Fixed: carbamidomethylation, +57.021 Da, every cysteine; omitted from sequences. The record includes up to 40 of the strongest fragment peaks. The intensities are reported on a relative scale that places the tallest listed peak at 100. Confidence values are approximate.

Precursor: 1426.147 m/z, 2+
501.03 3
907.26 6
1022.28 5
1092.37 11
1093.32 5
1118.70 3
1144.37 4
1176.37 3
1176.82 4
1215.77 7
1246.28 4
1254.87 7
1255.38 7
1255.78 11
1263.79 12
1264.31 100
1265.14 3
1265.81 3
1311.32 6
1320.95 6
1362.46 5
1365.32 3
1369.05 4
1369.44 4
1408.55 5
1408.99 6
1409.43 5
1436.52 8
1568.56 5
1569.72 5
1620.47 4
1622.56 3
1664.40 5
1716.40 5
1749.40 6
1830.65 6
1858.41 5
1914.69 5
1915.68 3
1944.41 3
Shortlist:
#1 NPIPPTMWSYNDAVQDDKYDPDAAK [probable]
Elemental formula: C126H183N31O43S | Theoretical neutral mass: 2850.2807 Da | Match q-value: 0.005 | Neutral mass: 2850.279 Da
Annotated peaks:
mz,ion
907.26,y8
1022.28,y9
1255.78,y22-NH3^2
1264.31,y22^2
1369.05,y24^2
1568.56,b14-H2O
1569.72,b14-H2O isotope
1664.40,y15
1914.69,y17
1915.68,y17 isotope

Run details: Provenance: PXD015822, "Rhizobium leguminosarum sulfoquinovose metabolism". Sample source (organism): Rhizobium cf. leguminosarum. The sample: material: whole cell lysate; treatment: sulfoquinovose. Enzymatic digestion was performed using trypsin. Tandem mass spectra were obtained on LTQ Orbitrap Elite by means of CID fragmentation. Fragments were measured at unit resolution, so match them within 0.5 m/z.